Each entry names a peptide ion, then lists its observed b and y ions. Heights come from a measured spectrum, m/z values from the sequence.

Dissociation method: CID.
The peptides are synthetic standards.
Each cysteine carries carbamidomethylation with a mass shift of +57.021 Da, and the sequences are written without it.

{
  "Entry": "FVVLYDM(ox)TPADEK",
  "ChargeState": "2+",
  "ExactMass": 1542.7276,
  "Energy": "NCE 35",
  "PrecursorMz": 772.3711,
  "mz_values": [247.144, 276.155, 346.213, 391.182, 459.297, 462.219, 543.226, 559.272, 599.768, 622.360, 649.303, 660.320, 698.837, 737.387, 807.355, 884.422, 922.382, 985.470, 1085.446, 1153.560, 1198.530, 1268.587, 1297.598, 1397.629],
  "intensity_values": [149, 57, 276, 69, 161, 23, 149, 586, 138, 184, 471, 230, 34, 126, 195, 115, 746, 287, 999, 69, 632, 138, 230, 92],
  "ion": ["b(2)", "y(2)", "b(3)", "y(3)", "b(4)", "y(4)", "y(9) 2+", "y(5)", "y(10) 2+", "b(5)", "y(11) 2+", "y(6)", "y(12) 2+", "b(6)", "y(7)", "b(7)", "y(8)", "b(8)", "y(9)", "b(10)", "y(10)", "b(11)", "y(11)", "b(12)"]
}

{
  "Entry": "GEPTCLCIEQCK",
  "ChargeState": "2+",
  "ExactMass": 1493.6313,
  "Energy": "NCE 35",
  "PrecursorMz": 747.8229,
  "mz_values": [307.143, 435.202, 545.202, 564.245, 654.791, 658.286, 677.329, 719.312, 818.317, 837.359, 931.401, 950.443, 1060.444, 1110.474, 1188.502, 1308.574, 1348.533],
  "intensity_values": [10, 20, 10, 50, 999, 50, 20, 20, 10, 60, 40, 40, 30, 30, 10, 20, 10],
  "ion": ["y(2)", "y(3)", "b(5)", "y(4)", "y(10) 2+", "b(6)", "y(5)", "y(11) 2+", "b(7)", "y(6)", "b(8)", "y(7)", "b(9)", "y(8)", "b(10)", "y(10)", "b(11)"]
}

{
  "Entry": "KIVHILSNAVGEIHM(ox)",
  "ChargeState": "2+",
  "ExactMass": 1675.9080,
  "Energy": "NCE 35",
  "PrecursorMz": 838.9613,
  "mz_values": [303.112, 341.255, 416.196, 478.314, 538.335, 545.239, 591.398, 602.260, 631.367, 668.838, 687.909, 701.329, 704.482, 718.372, 756.438, 772.366, 774.914, 791.514, 886.409, 905.557, 973.441, 976.594, 1075.662, 1086.525, 1132.684, 1199.609, 1261.726, 1336.668, 1374.810],
  "intensity_values": [175, 50, 125, 125, 100, 50, 350, 300, 50, 175, 75, 150, 300, 175, 999, 125, 200, 125, 125, 100, 425, 150, 450, 674, 75, 250, 300, 175, 475],
  "ion": ["y(2)", "b(3)", "y(3)", "b(4)", "b(10) 2+", "y(4)", "b(5)", "y(5)", "b(12) 2+", "y(12) 2+", "b(13) 2+", "y(6)", "b(6)", "y(13) 2+", "b(14) 2+", "y(7)", "y(14) 2+", "b(7)", "y(8)", "b(8)", "y(9)", "b(9)", "b(10)", "y(10)", "b(11)", "y(11)", "b(12)", "y(12)", "b(13)"]
}

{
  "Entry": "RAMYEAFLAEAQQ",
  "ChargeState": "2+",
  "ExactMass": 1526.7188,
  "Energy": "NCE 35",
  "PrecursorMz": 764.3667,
  "mz_values": [275.135, 346.172, 359.186, 475.215, 491.744, 522.249, 527.263, 546.252, 591.784, 627.303, 651.292, 659.336, 691.332, 722.329, 806.404, 869.397, 877.441, 982.482, 1006.484, 1053.519, 1169.547, 1182.561, 1253.598, 1381.657],
  "intensity_values": [100, 190, 30, 250, 80, 60, 160, 440, 310, 390, 160, 470, 290, 280, 180, 689, 100, 999, 50, 909, 50, 649, 509, 420],
  "ion": ["y(2)", "y(3)", "b(3)", "y(4)", "b(8) 2+", "b(4)", "b(9) 2+", "y(5)", "b(10) 2+", "b(11) 2+", "b(5)", "y(6)", "b(12) 2+", "b(6)", "y(7)", "b(7)", "y(8)", "b(8)", "y(9)", "b(9)", "y(10)", "b(10)", "b(11)", "b(12)"]
}

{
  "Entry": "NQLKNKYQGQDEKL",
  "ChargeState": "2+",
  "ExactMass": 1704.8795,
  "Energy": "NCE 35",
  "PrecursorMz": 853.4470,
  "mz_values": [243.109, 260.197, 356.193, 389.239, 484.288, 504.266, 554.785, 598.331, 601.817, 611.807, 632.325, 659.331, 675.854, 689.346, 723.852, 726.426, 732.396, 787.900, 796.426, 817.405, 889.489, 980.468, 1017.548, 1074.569, 1108.563, 1202.628, 1222.606, 1317.655, 1350.701, 1446.697, 1463.785],
  "intensity_values": [53, 53, 158, 158, 32, 74, 21, 147, 21, 21, 11, 137, 21, 242, 179, 116, 200, 999, 242, 158, 63, 284, 221, 42, 105, 126, 315, 484, 116, 126, 53],
  "ion": ["b(2)", "y(2)", "b(3)", "y(3)", "b(4)", "y(4)", "y(9) 2+", "b(5)", "b(10) 2+", "y(10) 2+", "y(5)", "b(11) 2+", "y(11) 2+", "y(6)", "b(12) 2+", "b(6)", "y(12) 2+", "b(13) 2+", "y(13) 2+", "y(7)", "b(7)", "y(8)", "b(8)", "b(9)", "y(9)", "b(10)", "y(10)", "b(11)", "y(11)", "b(12)", "y(12)"]
}

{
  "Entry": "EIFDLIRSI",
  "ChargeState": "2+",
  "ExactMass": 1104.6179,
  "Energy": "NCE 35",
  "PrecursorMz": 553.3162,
  "mz_values": [219.134, 243.134, 375.235, 390.202, 432.253, 444.253, 487.769, 488.319, 488.795, 505.229, 601.403, 618.313, 716.430, 731.397, 863.499, 887.499, 974.531],
  "intensity_values": [160, 120, 999, 40, 190, 30, 769, 849, 230, 60, 300, 160, 200, 170, 360, 220, 70],
  "ion": ["y(2)", "b(2)", "y(3)", "b(3)", "y(7) 2+", "b(7) 2+", "b(8) 2+", "y(4)", "y(8) 2+", "b(4)", "y(5)", "b(5)", "y(6)", "b(6)", "y(7)", "b(7)", "b(8)"]
}

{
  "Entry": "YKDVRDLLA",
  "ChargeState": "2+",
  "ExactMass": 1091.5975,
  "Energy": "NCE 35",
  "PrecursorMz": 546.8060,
  "mz_values": [203.139, 292.166, 316.223, 389.198, 407.193, 431.250, 445.740, 465.274, 502.282, 506.261, 587.351, 662.362, 686.420, 777.389, 801.446, 890.473],
  "intensity_values": [30, 80, 10, 30, 40, 10, 100, 100, 999, 20, 30, 20, 100, 80, 380, 60],
  "ion": ["y(2)", "b(2)", "y(3)", "b(6) 2+", "b(3)", "y(4)", "b(7) 2+", "y(8) 2+", "b(8) 2+", "b(4)", "y(5)", "b(5)", "y(6)", "b(6)", "y(7)", "b(7)"]
}